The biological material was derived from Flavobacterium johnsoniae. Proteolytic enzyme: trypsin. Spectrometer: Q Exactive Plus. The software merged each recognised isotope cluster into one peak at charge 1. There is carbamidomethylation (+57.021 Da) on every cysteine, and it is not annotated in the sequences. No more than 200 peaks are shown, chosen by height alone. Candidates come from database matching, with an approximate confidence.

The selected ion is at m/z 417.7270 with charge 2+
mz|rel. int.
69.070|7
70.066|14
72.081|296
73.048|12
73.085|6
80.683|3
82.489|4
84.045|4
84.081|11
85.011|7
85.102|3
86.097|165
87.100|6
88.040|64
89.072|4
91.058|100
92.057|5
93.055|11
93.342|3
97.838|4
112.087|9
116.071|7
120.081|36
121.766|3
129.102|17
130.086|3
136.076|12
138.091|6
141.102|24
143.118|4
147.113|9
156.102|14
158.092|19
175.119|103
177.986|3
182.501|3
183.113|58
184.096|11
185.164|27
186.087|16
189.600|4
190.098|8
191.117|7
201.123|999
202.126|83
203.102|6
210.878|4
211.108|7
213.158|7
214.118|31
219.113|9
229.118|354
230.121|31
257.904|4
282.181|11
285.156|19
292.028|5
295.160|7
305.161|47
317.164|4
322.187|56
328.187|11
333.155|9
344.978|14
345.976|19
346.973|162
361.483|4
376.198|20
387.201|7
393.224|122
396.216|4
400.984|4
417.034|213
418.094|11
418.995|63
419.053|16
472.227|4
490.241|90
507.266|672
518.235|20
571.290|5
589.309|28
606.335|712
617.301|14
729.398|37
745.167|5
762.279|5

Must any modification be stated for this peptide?
No, there is none to report.

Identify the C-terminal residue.
Arginine, written R.

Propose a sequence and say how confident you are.
- DLVNAFR (confident, 99%)

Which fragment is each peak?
{"72.08": "V immonium", "73.09": "V immonium M+1", "86.10": "L/I immonium", "87.10": "L/I immonium M+1", "88.04": "a1", "112.09": "R-NH3 immonium", "120.08": "F immonium", "158.09": "y1-NH3", "175.12": "y1", "185.16": "internal LV-CO", "186.09": "internal NA", "191.12": "internal AF-CO", "201.12": "a2", "202.13": "a2 M+1", "211.11": "b2-H2O", "213.16": "internal LV", "214.12": "internal VN", "219.11": "internal AF", "229.12": "b2", "230.12": "b2 M+1", "285.16": "internal VNA", "295.16": "y5-NH3++", "305.16": "y2-NH3", "322.19": "y2", "328.19": "b3", "333.16": "internal NAF", "376.20": "y3-NH3", "393.22": "y3", "490.24": "y4-NH3", "507.27": "y4", "589.31": "y5-NH3", "606.34": "y5"}

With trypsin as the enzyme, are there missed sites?
None.

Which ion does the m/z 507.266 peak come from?
The ion at m/z 507.266 is y4, corresponding to the last 4 residues (NAFR), charge 1+.

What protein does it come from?
GldK (gldK, Q5EGM5), residues 304 to 310.